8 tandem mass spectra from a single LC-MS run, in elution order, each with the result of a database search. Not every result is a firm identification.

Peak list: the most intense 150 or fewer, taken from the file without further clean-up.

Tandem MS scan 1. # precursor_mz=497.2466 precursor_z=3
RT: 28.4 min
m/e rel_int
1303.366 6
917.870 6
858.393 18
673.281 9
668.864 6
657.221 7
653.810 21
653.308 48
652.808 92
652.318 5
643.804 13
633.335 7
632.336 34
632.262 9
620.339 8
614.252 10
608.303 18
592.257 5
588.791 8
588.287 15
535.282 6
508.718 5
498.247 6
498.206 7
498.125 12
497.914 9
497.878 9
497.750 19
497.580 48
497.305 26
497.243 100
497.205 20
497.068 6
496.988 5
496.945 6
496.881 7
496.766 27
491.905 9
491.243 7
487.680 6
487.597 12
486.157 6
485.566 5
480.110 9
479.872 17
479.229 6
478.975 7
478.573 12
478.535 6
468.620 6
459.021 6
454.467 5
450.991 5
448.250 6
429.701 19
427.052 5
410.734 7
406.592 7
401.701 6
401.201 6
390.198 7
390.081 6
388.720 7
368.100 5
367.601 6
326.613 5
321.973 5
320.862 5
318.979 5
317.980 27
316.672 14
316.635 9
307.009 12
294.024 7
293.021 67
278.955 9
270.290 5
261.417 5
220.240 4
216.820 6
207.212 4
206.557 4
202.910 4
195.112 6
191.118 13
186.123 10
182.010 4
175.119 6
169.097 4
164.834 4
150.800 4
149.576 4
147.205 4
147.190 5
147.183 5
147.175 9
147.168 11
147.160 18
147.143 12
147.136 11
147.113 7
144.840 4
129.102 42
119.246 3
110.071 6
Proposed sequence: GKEERQ[Deamidated]EPSTTAR (0.95)
Modified residues: deamidation on Q6 | Error: +0.8 ppm | Intensity explained: 39% | Protein: DNA (cytosine-5)-methyltransferase 3A (DNMT3A, Q9Y6K1) | Location: 34-46
Peak labels:
| m/z | ion |
|---|---|
| 149.576 | b3-NH3++ |
| 169.097 | b2-NH3+ |
| 175.119 | y1+ |
| 186.123 | b2+ |
| 316.672 | y6++ |
| 429.701 | b7++ |
| 448.250 | y4+ |
| 491.243 | p-H2O+++ |
| 497.243 | p+++ |
| 497.580 | p+++ M+1 |
| 497.914 | p+++ M+2 |
| 498.247 | p+++ M+3 |
| 535.282 | y5+ |
| 588.287 | y10++ |
| 588.791 | y10++ M+1 |
| 632.336 | y6+ |
| 633.335 | y6+ M+1 |
| 643.804 | y11-H2O++ |
| 652.808 | y11++ |
| 653.308 | y11++ M+1 |
| 653.810 | y11++ M+2 |
| 858.393 | b7+ |

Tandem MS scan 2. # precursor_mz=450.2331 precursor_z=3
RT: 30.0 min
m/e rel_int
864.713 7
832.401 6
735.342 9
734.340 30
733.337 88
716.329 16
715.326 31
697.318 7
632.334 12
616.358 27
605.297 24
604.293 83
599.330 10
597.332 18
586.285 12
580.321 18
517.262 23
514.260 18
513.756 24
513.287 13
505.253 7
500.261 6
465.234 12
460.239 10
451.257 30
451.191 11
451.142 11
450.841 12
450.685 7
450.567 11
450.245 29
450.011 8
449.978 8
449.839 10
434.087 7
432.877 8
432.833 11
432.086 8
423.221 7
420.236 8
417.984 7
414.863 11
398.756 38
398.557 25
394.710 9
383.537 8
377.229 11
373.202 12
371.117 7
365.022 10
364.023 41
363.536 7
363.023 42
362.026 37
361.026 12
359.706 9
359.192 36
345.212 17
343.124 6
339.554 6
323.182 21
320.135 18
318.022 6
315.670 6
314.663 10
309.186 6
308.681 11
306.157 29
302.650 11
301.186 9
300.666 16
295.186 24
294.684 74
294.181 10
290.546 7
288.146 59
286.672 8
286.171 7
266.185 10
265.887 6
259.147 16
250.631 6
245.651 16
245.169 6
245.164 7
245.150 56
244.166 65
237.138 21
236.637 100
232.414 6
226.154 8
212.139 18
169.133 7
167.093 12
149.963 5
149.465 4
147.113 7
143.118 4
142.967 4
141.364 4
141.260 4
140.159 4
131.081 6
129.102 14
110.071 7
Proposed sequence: [Carbamidomethyl]-KHPPVESGDTPK (0.50); or K[Carbamidomethyl]HPPVESGDTPK (0.15); or KH[Carbamidomethyl]PPVESGDTPK (0.10)
The site of the modification is ambiguous.
Peak labels under the best match:
| m/z | ion |
|---|---|
| 110.071 | immonium H |
| 129.102 | y1-H2O+ |
| 147.113 | y1+ |
| 226.154 | y2-H2O+ |
| 244.166 | y2+ |
| 245.169 | y2+ M+1 |
| 250.631 | b4-NH3++ |
| 259.147 | b4++ |
| 294.181 | int(PPV) |
| 302.650 | y6++ |
| 306.157 | b2-NH3+ |
| 308.681 | b5++ |
| 309.186 | b5++ M+1 |
| 323.182 | b2+ |
| 345.212 | y3+ |
| 373.202 | b6++ |
| 420.236 | b3+ |
| 423.221 | int(PPVE) |
| 460.239 | y4+ |
| 465.234 | y9++ |
| 500.261 | b4-NH3+ |
| 513.756 | y10++ |
| 514.260 | y10++ M+1 |
| 517.262 | y5+ |
| 586.285 | y6-H2O+ |
| 599.330 | b5-NH3+ |
| 604.293 | y6+ |
| 605.297 | y6+ M+1 |
| 616.358 | b5+ |
| 715.326 | y7-H2O+ |
| 716.329 | y7-H2O+ M+1 |
| 733.337 | y7+ |
| 734.340 | y7+ M+1 |
| 735.342 | y7+ M+2 |
| 832.401 | y8+ |

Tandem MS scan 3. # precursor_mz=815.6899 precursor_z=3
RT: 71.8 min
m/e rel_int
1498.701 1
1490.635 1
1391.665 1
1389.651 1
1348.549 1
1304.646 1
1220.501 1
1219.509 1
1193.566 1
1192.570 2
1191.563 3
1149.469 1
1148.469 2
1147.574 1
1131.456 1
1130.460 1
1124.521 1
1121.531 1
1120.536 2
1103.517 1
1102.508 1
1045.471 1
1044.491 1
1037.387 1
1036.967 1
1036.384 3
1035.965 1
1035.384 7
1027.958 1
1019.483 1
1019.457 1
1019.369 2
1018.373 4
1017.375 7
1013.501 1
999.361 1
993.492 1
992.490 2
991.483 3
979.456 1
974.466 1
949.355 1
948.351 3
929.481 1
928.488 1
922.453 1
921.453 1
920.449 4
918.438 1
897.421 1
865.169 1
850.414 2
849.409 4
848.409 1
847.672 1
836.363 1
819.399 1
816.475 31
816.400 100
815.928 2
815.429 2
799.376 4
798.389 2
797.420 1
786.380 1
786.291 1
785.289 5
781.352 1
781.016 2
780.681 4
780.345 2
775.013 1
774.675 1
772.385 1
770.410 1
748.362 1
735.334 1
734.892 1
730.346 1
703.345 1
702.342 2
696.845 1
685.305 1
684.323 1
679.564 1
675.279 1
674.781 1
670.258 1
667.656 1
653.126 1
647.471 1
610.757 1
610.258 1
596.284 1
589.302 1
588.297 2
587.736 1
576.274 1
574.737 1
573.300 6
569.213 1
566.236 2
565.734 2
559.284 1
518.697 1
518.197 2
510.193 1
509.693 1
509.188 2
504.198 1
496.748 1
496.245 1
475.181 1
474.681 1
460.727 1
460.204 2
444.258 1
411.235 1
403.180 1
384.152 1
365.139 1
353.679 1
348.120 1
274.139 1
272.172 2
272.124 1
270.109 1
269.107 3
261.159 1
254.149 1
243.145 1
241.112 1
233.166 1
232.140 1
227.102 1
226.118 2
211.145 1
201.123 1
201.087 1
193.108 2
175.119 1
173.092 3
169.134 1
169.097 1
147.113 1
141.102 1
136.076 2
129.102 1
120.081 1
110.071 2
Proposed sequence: HMNADTDYSIAEAAFNK[Acetyl]GETAM[Oxidation] (0.70)
Peak labels:
| m/z | ion |
|---|---|
| 110.071 | immonium H |
| 120.081 | immonium F |
| 136.076 | immonium Y |
| 173.092 | y2-CH4SO+ |
| 241.112 | a2+ |
| 269.107 | b2+ |
| 270.109 | b2+ M+1 |
| 272.124 | int(AEA) |
| 274.139 | y3-CH4SO+ |
| 365.139 | b3-H2O+ |
| 403.180 | y4-CH4SO+ |
| 460.204 | y5-CH4SO+ |
| 474.681 | b8++ |
| 509.188 | b9-H2O++ |
| 509.693 | b9-H2O++ M+1 |
| 510.193 | b9-H2O++ M+2 |
| 518.197 | b9++ |
| 518.697 | b9++ M+1 |
| 565.734 | b10-H2O++ |
| 566.236 | b10-H2O++ M+1 |
| 569.213 | b5+ |
| 574.737 | b10++ |
| 610.258 | b11++ |
| 610.757 | b11++ M+1 |
| 670.258 | b6+ |
| 674.781 | b12++ |
| 785.289 | b7+ |
| 786.291 | b7+ M+1 |
| 948.351 | b8+ |
| 949.355 | b8+ M+1 |
| 1017.375 | b9-H2O+ |
| 1018.373 | b9-H2O+ M+1 |
| 1019.369 | b9-H2O+ M+2 |
| 1035.384 | b9+ |
| 1036.384 | b9+ M+1 |
| 1037.387 | b9+ M+2 |
| 1130.460 | b10-H2O+ |
| 1131.456 | b10-H2O+ M+1 |
| 1148.469 | b10+ |
| 1149.469 | b10+ M+1 |
| 1219.509 | b11+ |
| 1348.549 | b12+ |
| 1490.635 | b14+ |

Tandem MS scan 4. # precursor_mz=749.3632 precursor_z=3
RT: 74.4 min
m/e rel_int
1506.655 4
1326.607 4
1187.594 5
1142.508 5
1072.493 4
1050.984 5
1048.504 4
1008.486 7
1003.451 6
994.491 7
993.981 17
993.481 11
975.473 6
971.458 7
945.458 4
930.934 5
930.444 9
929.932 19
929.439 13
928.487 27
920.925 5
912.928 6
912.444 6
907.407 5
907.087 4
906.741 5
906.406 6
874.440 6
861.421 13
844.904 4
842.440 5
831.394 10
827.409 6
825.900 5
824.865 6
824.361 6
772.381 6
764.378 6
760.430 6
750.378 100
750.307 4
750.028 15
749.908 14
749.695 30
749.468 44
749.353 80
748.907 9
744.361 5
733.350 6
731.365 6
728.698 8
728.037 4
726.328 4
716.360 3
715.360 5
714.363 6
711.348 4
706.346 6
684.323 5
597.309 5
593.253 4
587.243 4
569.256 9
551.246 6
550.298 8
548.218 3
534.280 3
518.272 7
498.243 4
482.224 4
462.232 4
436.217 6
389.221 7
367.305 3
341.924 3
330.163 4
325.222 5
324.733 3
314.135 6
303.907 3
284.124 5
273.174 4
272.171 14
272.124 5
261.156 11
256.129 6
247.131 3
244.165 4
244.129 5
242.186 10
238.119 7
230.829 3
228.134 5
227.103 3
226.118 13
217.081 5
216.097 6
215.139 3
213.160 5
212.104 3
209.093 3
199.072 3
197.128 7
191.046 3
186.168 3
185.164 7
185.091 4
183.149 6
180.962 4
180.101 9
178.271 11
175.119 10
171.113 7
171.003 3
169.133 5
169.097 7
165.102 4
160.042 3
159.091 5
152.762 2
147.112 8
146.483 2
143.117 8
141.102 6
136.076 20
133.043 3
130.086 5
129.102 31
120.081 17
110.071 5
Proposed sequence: KLM[Oxidation]PLSSFC[Carbamidomethyl]SAFHQATYNK (0.99)
Modified residues: oxidation on M3 and carbamidomethylation on C9 | Error: +0.8 ppm | Intensity explained: 22% | Protein: DNA (cytosine-5)-methyltransferase 3A (DNMT3A, Q9Y6K1) | Location: 343-361
Peak labels:
| m/z | ion |
|---|---|
| 110.071 | immonium H |
| 120.081 | immonium F |
| 129.102 | y1-H2O+ |
| 130.086 | y1-NH3+ |
| 133.043 | immonium C(cam) |
| 136.076 | immonium Y |
| 147.112 | y1+ |
| 242.186 | b2+ |
| 244.129 | y2-NH3+ |
| 261.156 | y2+ |
| 325.222 | b3-CH4SO+ |
| 389.221 | b3+ |
| 684.323 | b12-H2O++ |
| 706.346 | y6-H2O+ |
| 824.361 | y14++ |
| 824.865 | y14++ M+1 |
| 825.900 | b14++ |
| 861.421 | y7+ |
| 920.925 | y16-NH3++ |
| 929.439 | y16++ |
| 993.481 | b17++ |
| 993.981 | b17++ M+1 |
| 994.491 | b17++ M+2 |
| 1008.486 | y8+ |
| 1050.984 | y18-NH3++ |
| 1326.607 | y11+ |

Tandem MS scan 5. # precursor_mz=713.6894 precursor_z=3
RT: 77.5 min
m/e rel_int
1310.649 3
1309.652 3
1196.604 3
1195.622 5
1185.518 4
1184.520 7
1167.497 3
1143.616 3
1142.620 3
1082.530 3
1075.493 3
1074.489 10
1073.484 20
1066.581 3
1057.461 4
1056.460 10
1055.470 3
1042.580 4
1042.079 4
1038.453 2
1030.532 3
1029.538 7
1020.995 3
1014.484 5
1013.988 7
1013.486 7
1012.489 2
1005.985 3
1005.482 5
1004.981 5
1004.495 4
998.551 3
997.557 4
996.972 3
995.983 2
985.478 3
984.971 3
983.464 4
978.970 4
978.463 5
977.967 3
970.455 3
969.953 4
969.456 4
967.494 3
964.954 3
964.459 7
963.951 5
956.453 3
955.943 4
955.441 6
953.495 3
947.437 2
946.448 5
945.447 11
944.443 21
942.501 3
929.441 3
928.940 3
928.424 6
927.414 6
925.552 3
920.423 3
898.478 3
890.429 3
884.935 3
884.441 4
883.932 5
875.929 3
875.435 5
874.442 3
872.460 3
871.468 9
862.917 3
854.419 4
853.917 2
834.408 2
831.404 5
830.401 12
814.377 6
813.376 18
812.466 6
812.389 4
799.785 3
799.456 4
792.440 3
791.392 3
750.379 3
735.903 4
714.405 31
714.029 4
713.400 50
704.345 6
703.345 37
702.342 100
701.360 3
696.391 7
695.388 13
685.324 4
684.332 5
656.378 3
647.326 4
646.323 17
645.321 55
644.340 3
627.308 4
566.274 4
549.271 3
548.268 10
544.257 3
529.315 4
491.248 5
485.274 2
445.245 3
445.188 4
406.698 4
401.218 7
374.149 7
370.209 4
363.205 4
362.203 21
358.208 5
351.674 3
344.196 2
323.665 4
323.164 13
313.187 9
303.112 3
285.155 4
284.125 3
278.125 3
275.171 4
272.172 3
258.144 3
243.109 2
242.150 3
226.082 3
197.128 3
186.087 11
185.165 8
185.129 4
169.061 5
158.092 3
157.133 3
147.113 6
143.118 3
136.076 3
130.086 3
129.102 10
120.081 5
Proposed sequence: AKVIAGMNAVE[Dehydrated]ENQGPGESQK (0.40)
Peak labels:
| m/z | ion |
|---|---|
| 129.102 | y1-H2O+ |
| 130.086 | y1-NH3+ |
| 147.113 | y1+ |
| 157.133 | int(IA-CO) |
| 158.092 | int(NA-CO) |
| 185.129 | int(IA) |
| 186.087 | int(NA) |
| 242.150 | int(IAG) |
| 243.109 | int(NQ) |
| 258.144 | y2-NH3+ |
| 275.171 | y2+ |
| 284.125 | int(PGE) |
| 285.155 | int(NAV) |
| 303.112 | int(GMN) |
| 323.164 | y6++ |
| 323.665 | y6++ M+1 |
| 344.196 | y3-H2O+ |
| 351.674 | y7++ |
| 362.203 | y3+ |
| 363.205 | y3+ M+1 |
| 374.149 | int(AGMN) |
| 406.698 | y8-H2O++ |
| 491.248 | y4+ |
| 548.268 | y5+ |
| 549.271 | y5+ M+1 |
| 627.308 | y6-H2O+ |
| 645.321 | y6+ |
| 646.323 | y6+ M+1 |
| 647.326 | y6+ M+2 |
| 684.332 | y7-H2O+ |
| 702.342 | y7+ |
| 703.345 | y7+ M+1 |
| 704.345 | y7+ M+2 |
| 812.389 | y8-H2O+ |
| 813.376 | y8-NH3+ |
| 814.377 | y8-NH3+ M+1 |
| 830.401 | y8+ |
| 831.404 | y8+ M+1 |
| 927.414 | y9-NH3+ |
| 928.424 | y9-NH3+ M+1 |
| 944.443 | y9+ |
| 945.447 | y9+ M+1 |
| 946.448 | y9+ M+2 |
| 996.972 | b20++ |
| 1055.470 | y10-H2O+ |
| 1056.460 | y10-NH3+ |
| 1057.461 | y10-NH3+ M+1 |
| 1066.581 | b11+ |
| 1073.484 | y10+ |
| 1074.489 | y10+ M+1 |
| 1075.493 | y10+ M+2 |
| 1167.497 | y11-NH3+ |
| 1184.520 | y11+ |
| 1185.518 | y11+ M+1 |
| 1195.622 | b12+ |
| 1309.652 | b13+ |
| 1310.649 | b13+ M+1 |

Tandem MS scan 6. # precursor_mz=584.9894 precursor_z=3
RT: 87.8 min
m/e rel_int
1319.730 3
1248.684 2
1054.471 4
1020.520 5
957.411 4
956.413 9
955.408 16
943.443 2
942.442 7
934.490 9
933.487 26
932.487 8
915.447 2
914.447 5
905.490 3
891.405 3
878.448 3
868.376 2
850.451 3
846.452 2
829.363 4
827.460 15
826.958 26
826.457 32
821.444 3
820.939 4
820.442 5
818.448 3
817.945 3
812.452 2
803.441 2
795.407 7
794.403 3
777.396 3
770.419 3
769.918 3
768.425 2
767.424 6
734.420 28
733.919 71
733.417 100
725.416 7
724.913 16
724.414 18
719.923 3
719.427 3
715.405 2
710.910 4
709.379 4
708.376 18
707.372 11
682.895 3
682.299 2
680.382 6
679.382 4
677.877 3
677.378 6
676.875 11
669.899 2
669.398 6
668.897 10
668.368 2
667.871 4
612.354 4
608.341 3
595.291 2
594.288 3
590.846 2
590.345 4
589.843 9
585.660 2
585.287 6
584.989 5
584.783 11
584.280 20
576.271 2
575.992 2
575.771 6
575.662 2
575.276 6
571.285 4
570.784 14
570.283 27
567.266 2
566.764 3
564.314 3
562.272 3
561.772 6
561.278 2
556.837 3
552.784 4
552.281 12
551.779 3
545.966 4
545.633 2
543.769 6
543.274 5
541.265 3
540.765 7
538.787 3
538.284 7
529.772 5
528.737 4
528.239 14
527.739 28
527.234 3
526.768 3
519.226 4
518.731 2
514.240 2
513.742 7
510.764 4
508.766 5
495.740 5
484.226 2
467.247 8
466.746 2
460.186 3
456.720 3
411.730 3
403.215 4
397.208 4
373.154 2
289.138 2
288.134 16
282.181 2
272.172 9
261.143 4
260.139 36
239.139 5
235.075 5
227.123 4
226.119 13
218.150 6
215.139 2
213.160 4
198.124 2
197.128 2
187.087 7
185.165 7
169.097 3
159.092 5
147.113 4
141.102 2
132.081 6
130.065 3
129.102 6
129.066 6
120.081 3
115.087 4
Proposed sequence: TWEE[Dehydrated]IPALDKELKAK (0.30)
Peak labels:
| m/z | ion |
|---|---|
| 129.102 | y1-H2O+ |
| 147.113 | y1+ |
| 159.092 | immonium W |
| 218.150 | y2+ |
| 260.139 | a2+ |
| 261.143 | a2+ M+1 |
| 282.181 | int(IPA) |
| 288.134 | b2+ |
| 289.138 | b2+ M+1 |
| 397.208 | int(PALD) |
| 556.837 | y10++ |
| 584.989 | p+++ |
| 668.897 | y12++ |
| 669.398 | y12++ M+1 |
| 669.899 | y12++ M+2 |
| 724.414 | y13-H2O++ |
| 724.913 | y13-H2O++ M+1 |
| 725.416 | y13-H2O++ M+2 |
| 733.417 | y13++ |
| 733.919 | y13++ M+1 |
| 734.420 | y13++ M+2 |
| 795.407 | b14-NH3++ |
| 817.945 | y14-NH3++ |
| 818.448 | y14-NH3++ M+1 |
| 826.457 | y14++ |
| 826.958 | y14++ M+1 |
| 827.460 | y14++ M+2 |

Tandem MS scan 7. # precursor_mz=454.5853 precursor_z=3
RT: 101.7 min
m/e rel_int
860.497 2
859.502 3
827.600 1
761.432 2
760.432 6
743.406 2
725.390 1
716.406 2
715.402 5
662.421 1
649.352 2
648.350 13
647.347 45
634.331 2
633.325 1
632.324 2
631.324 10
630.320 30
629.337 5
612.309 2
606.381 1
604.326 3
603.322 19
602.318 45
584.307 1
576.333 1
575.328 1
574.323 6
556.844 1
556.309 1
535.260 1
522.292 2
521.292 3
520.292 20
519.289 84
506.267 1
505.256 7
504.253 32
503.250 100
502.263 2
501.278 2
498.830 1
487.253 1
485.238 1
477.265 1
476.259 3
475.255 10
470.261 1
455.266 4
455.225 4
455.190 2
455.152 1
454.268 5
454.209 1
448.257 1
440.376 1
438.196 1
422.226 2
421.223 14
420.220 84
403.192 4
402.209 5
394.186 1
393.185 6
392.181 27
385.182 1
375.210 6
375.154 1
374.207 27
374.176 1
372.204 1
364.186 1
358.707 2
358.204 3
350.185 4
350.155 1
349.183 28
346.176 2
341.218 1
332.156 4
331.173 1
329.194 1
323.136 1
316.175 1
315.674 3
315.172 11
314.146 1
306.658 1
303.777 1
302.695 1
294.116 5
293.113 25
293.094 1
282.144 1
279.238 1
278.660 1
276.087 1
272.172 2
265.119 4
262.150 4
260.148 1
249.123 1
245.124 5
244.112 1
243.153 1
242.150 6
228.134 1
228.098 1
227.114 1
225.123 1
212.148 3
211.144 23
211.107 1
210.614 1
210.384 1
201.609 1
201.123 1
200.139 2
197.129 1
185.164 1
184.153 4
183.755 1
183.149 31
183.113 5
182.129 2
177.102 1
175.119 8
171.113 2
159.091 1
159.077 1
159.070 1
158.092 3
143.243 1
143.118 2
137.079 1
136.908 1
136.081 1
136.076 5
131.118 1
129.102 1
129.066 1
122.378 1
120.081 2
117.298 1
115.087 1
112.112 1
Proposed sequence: [Delta:H(2)C(2)]-AIYEVLQVASSR (0.90)
Modified residues: an acetaldehyde adduct on the N-terminus | Error: -0.7 ppm | Intensity explained: 91% | Protein: DNA (cytosine-5)-methyltransferase 3A (DNMT3A, Q9Y6K1) | Location: 368-379
Peak labels:
| m/z | ion |
|---|---|
| 136.076 | immonium Y |
| 137.079 | immonium Y M+1 |
| 143.118 | int(VA-CO) |
| 158.092 | y1-NH3+ |
| 159.077 | int(AS) |
| 171.113 | int(VA) |
| 175.119 | y1+ |
| 183.149 | a2+ |
| 184.153 | a2+ M+1 |
| 200.139 | int(QV-CO) |
| 201.609 | y4-H2O++ |
| 210.614 | y4++ |
| 211.144 | b2+ |
| 212.148 | b2+ M+1 |
| 228.134 | int(QV) |
| 242.150 | int(LQ) |
| 243.153 | int(LQ) M+1 |
| 245.124 | y2-NH3+ |
| 260.148 | y5++ |
| 262.150 | y2+ |
| 265.119 | int(YE-CO) |
| 293.113 | int(YE) |
| 294.116 | int(YE) M+1 |
| 315.172 | y6-H2O++ |
| 315.674 | y6-H2O++ M+1 |
| 316.175 | y6-H2O++ M+2 |
| 331.173 | y3-H2O+ |
| 332.156 | y3-NH3+ |
| 341.218 | int(VLQ) |
| 349.183 | y3+ |
| 350.185 | y3+ M+1 |
| 372.204 | y7-NH3++ |
| 374.207 | b3+ |
| 375.210 | b3+ M+1 |
| 392.181 | int(YEV) |
| 393.185 | int(YEV) M+1 |
| 394.186 | int(YEV) M+2 |
| 402.209 | y4-H2O+ |
| 403.192 | y4-NH3+ |
| 420.220 | y4+ |
| 421.223 | y4+ M+1 |
| 422.226 | y4+ M+2 |
| 470.261 | int(EVLQ) |
| 475.255 | a4+ |
| 476.259 | a4+ M+1 |
| 477.265 | a4+ M+2 |
| 485.238 | b4-H2O+ |
| 501.278 | y5-H2O+ |
| 502.263 | y5-NH3+ |
| 503.250 | b4+ |
| 504.253 | b4+ M+1 |
| 505.256 | b4+ M+2 |
| 519.289 | y5+ |
| 520.292 | y5+ M+1 |
| 521.292 | y5+ M+2 |
| 522.292 | y5+ M+3 |
| 574.323 | a5+ |
| 575.328 | a5+ M+1 |
| 576.333 | a5+ M+2 |
| 584.307 | b5-H2O+ |
| 602.318 | b5+ |
| 603.322 | b5+ M+1 |
| 604.326 | b5+ M+2 |
| 629.337 | y6-H2O+ |
| 630.320 | y6-NH3+ |
| 631.324 | y6-NH3+ M+1 |
| 632.324 | y6-NH3+ M+2 |
| 647.347 | y6+ |
| 648.350 | y6+ M+1 |
| 649.352 | y6+ M+2 |
| 715.402 | b6+ |
| 716.406 | b6+ M+1 |
| 743.406 | y7-NH3+ |
| 760.432 | y7+ |
| 761.432 | y7+ M+1 |
| 859.502 | y8+ |

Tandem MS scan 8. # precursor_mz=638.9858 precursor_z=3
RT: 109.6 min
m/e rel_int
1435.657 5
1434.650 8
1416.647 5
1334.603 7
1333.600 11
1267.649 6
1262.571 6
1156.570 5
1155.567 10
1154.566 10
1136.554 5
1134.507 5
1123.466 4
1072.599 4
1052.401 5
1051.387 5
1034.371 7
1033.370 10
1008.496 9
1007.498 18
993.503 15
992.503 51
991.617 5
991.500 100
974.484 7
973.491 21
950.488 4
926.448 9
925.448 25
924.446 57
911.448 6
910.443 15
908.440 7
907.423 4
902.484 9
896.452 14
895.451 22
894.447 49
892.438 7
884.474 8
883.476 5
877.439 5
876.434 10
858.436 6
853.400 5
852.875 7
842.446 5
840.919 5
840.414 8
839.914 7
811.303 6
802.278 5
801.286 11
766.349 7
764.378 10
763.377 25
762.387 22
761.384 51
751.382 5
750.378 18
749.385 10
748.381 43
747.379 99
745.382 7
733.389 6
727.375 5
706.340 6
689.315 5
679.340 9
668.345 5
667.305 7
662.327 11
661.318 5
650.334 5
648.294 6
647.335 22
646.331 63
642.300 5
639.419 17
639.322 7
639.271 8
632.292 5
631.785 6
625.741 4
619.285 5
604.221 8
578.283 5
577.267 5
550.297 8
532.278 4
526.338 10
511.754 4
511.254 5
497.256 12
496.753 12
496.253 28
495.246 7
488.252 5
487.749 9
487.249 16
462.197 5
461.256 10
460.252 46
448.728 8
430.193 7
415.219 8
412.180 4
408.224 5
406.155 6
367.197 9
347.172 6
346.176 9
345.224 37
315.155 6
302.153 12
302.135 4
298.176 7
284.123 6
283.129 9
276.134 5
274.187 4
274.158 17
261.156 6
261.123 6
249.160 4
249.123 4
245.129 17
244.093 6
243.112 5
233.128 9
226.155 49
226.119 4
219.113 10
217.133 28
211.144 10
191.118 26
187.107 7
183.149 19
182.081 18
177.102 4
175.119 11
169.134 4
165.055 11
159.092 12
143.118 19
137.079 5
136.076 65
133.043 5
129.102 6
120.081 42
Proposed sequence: AFQDK[Carboxymethyl]LYPFTWDAVR (0.75)
Peak labels:
| m/z | ion |
|---|---|
| 120.081 | immonium F |
| 136.076 | immonium Y |
| 137.079 | immonium Y M+1 |
| 159.092 | immonium W |
| 175.119 | y1+ |
| 191.118 | a2+ |
| 217.133 | int(PF-CO) |
| 219.113 | b2+ |
| 233.128 | int(YP-CO) |
| 244.093 | int(QD) |
| 245.129 | int(PF) |
| 249.123 | int(FT) |
| 261.123 | int(YP) |
| 274.187 | y2+ |
| 276.134 | int(FQ) |
| 302.135 | int(DK[Carboxymethyl]) |
| 315.155 | y5-NH3++ |
| 345.224 | y3+ |
| 346.176 | int(PFT) |
| 347.172 | b3+ |
| 415.219 | int(DK[Carboxymethyl]L) |
| 430.193 | int(QDK[Carboxymethyl]) |
| 460.252 | y4+ |
| 461.256 | y4+ M+1 |
| 462.197 | b4+ |
| 487.249 | y8-H2O++ |
| 487.749 | y8-H2O++ M+1 |
| 488.252 | y8-H2O++ M+2 |
| 496.253 | y8++ |
| 496.753 | y8++ M+1 |
| 497.256 | y8++ M+2 |
| 511.254 | b8++ |
| 511.754 | b8++ M+1 |
| 578.283 | int(DK[Carboxymethyl]LY) |
| 646.331 | y5+ |
| 647.335 | y5+ M+1 |
| 648.294 | b5+ |
| 727.375 | y11++ |
| 733.389 | a6+ |
| 747.379 | y6+ |
| 748.381 | y6+ M+1 |
| 749.385 | y6+ M+2 |
| 761.384 | b6+ |
| 762.387 | b6+ M+1 |
| 839.914 | y13-H2O++ |
| 840.414 | y13-NH3++ |
| 840.919 | y13-NH3++ M+1 |
| 876.434 | y7-H2O+ |
| 877.439 | y7-H2O+ M+1 |
| 894.447 | y7+ |
| 895.451 | y7+ M+1 |
| 896.452 | a7+ |
| 907.423 | b7-NH3+ |
| 924.446 | b7+ |
| 925.448 | b7+ M+1 |
| 926.448 | b7+ M+2 |
| 973.491 | y8-H2O+ |
| 991.500 | y8+ |
| 992.503 | y8+ M+1 |
| 993.503 | y8+ M+2 |
| 1136.554 | y9-H2O+ |
| 1154.566 | y9+ |
| 1155.567 | y9+ M+1 |
| 1156.570 | y9+ M+2 |
| 1267.649 | y10+ |

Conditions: The sample originates from Homo sapiens. Conditions of this sample: material: recombinant DNMT3A1 (1-427) in complex with H3Kc36me2 nucleosomes; treatment: EDC/sulfo-NHS cross-linking; extract: gel bands above DNMT3A1 1-427, tryptic digest. Proteins were cut into peptides with trypsin. Note that the instrument was Orbitrap Fusion Lumos.